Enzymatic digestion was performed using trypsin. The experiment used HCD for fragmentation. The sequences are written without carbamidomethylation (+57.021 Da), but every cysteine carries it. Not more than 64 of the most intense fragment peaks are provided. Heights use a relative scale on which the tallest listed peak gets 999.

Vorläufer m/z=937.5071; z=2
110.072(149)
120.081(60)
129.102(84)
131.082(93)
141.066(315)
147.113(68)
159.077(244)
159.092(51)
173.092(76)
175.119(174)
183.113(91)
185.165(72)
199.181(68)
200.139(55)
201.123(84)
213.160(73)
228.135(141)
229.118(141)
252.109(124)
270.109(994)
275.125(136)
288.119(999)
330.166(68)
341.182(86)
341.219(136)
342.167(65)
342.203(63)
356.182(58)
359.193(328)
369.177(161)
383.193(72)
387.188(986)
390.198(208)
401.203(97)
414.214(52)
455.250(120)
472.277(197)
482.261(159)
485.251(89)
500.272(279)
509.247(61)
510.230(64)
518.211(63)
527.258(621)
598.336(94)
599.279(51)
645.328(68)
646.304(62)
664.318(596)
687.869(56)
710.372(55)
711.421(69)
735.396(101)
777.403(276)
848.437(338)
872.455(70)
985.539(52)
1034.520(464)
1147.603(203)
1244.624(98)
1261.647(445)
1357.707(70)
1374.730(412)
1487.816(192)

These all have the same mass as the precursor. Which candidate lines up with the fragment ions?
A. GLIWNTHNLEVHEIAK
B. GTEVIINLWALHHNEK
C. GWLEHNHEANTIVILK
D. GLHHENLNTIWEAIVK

The answer is B, GTEVIINLWALHHNEK. Matched fragment ions of the b and y series: 1 for A, 16 for B, 1 for C and 1 for D.

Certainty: confident, 99%
Fragment ions: 110.072 (imm(H)); 129.102 (y1-H2O); 131.082 (a2); 141.066 (b2-H2O); 147.113 (y1); 159.077 (b2); 159.092 (imm(W)); 185.165 (int VI-CO); 200.139 (int IN-CO); 201.123 (int EV-CO); 213.160 (int VI); 228.135 (int IN); 229.118 (int EV); 252.109 (int HN); 270.109 (b3-H2O); 275.125 (int HH); 288.119 (b3); 330.166 (int TEV); 341.219 (int IIN); 342.203 (int EVI); 359.193 (a4); 369.177 (b4-H2O); 387.188 (b4); 390.198 (y3); 414.214 (int NLW); 472.277 (a5); 482.261 (b5-H2O); 485.251 (int NLWA); 500.272 (b5); 509.247 (y4-H2O); 510.230 (y4-NH3); 518.211 (int HHNE); 527.258 (y4); 646.304 (y5-H2O); 664.318 (y5); 687.869 (y11++); 710.372 (b7-NH3); 777.403 (y6); 848.437 (y7); 1034.520 (y8); 1147.603 (y9); 1244.624 (y10-NH3); 1261.647 (y10); 1357.707 (y11-NH3); 1374.730 (y11); 1487.816 (y12)